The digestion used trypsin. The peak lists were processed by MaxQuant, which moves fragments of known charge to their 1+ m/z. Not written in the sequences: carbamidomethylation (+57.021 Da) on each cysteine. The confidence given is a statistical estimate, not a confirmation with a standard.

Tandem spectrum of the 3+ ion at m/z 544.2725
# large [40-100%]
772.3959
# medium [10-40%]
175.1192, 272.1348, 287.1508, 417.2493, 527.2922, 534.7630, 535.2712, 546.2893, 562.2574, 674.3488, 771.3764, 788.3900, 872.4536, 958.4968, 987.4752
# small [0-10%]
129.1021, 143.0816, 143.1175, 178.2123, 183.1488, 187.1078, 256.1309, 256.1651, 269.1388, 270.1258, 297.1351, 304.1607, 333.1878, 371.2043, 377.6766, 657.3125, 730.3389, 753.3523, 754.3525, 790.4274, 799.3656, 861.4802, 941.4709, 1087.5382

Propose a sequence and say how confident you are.
AAQSSVEGLNQEIER
Confidence in the match: 99%

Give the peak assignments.
143.0816 b2, 175.1192 y1, 304.1607 y2, 417.2493 y3, 535.2712 y9-H2O 2+, 546.2893 y4, 674.3488 y5, 730.3389 b8, 788.3900 y6, 941.4709 y8-NH3, 958.4968 y8, 1087.5382 y9